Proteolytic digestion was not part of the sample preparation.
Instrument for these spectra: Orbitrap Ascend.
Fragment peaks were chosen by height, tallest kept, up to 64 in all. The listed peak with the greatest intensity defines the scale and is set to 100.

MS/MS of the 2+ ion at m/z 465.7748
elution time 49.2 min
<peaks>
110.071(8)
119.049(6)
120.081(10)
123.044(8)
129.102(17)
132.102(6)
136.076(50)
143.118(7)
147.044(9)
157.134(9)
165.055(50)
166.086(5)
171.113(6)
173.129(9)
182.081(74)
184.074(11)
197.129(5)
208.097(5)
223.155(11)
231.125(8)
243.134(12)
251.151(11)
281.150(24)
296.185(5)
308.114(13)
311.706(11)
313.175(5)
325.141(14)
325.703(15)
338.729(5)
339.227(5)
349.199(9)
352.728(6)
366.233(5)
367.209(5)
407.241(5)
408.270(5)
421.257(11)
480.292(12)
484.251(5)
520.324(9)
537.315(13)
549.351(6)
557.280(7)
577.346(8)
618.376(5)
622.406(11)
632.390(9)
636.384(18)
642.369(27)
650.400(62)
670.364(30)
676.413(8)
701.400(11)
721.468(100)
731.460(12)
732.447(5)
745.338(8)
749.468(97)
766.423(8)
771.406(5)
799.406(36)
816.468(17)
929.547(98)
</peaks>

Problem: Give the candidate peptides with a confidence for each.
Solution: TKHIGLVY
Estimated probability: 0.99
Other possibilities: -

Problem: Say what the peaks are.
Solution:
182.081 → y1
281.150 → y2
701.400 → y6
367.209 → b3
480.292 → b4
537.315 → b5
650.400 → b6
325.703 → b6++
749.468 → b7
349.199 → b3-H2O
632.390 → b6-H2O
731.460 → b7-H2O
732.447 → b7-NH3
366.233 → b7-H2O++
622.406 → a6
721.468 → a7
421.257 → HIGL internal
110.071 → immonium H
136.076 → immonium Y